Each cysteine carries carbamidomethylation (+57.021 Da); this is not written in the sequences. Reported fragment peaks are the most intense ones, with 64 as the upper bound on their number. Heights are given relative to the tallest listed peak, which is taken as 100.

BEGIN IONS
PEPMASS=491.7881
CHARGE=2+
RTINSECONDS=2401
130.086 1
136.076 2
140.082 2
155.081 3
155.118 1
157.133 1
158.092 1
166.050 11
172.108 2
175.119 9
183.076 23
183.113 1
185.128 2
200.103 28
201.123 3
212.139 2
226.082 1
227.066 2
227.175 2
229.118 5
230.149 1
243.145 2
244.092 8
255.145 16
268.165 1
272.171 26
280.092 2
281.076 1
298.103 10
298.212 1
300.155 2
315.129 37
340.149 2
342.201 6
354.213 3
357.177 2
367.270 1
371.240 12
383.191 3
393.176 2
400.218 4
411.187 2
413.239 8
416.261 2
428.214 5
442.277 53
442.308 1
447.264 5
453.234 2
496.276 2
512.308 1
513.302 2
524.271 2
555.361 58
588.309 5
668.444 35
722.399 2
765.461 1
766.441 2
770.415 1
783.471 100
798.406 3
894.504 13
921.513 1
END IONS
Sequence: AQDLLAVPR [99%]
Mods: none | Molecular formula: C43H75N13O13 | Share of listed intensity explained: 88% | Backbone bonds with an ion: 7 of 8 | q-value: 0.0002 | Source protein: E3 ubiquitin-protein ligase LRSAM1 (Lrsam1, Q80ZI6) | Location: 626-634 | Residues whose order the peaks leave open: A1-Q2
Matched peaks: 175.12: y(1); 272.17: y(2); 371.24: y(3); 442.28: y(4); 555.36: y(5); 668.44: y(6); 783.47: y(7); 200.10: b(2); 315.13: b(3); 428.21: b(4); 158.09: y(1)-NH3; 255.15: y(2)-NH3; 354.21: y(3)-NH3; 765.46: y(7)-H2O; 766.44: y(7)-NH3; 894.50: y(8)-NH3; 447.26: y(8)-H2O(2+); 183.08: b(2)-NH3; 298.10: b(3)-NH3; 411.19: b(4)-NH3; 524.27: b(5)-NH3; 172.11: a(2); 400.22: a(4); 157.13: int. LA-CO; 185.13: int. LA; 201.12: int. DL-CO; 227.18: int. LL; 229.12: int. DL; 244.09: int. QD; 268.17: int. AVP; 298.21: int. LLA; 342.20: int. DLL; 357.18: int. QDL; 413.24: int. DLLA

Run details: Organism: Mus musculus. Sample conditions: genotype: PSD95-GFP knock-in, Cre in vGAT inhibitory neurons; neuron type: inhibitory; extract: GFP nanobody pull-down of PSD95 complexes. Proteins were cut into peptides with trypsin. Spectra from LTQ, fragmentation method HCD.